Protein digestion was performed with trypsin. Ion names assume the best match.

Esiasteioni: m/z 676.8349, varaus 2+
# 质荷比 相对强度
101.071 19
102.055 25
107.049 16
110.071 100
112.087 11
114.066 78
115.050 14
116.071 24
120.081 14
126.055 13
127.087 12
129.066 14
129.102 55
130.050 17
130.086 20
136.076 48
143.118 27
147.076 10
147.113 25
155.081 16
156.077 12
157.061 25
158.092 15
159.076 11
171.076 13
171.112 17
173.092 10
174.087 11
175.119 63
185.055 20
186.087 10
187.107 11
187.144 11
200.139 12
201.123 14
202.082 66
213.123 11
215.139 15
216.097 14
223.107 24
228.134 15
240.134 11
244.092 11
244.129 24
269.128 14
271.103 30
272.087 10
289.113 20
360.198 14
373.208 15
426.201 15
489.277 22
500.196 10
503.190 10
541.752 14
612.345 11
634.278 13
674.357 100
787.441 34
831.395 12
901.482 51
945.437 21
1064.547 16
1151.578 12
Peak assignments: 175.119 [y1], 489.277 [y4], 674.357 [y6], 787.441 [y7], 901.482 [y8], 1064.547 [y9], 1151.578 [y10], 202.082 [b2], 289.113 [b3], 158.092 [y1-17], 185.055 [b2-17], 271.103 [b3-18], 272.087 [b3-17], 174.087 [a2], 101.071 [imm Q], 112.087 [imm R-17], 136.076 [imm Y]
Hits:
- SNSYNLGQSQVR: high
Elemental formula: C55H89N19O21
Theoretical neutral mass: 1351.6480 Da
Mass error: +5.3 ppm
Bonds covered: 7 of 11
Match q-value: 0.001
Observed mass: 1351.655 Da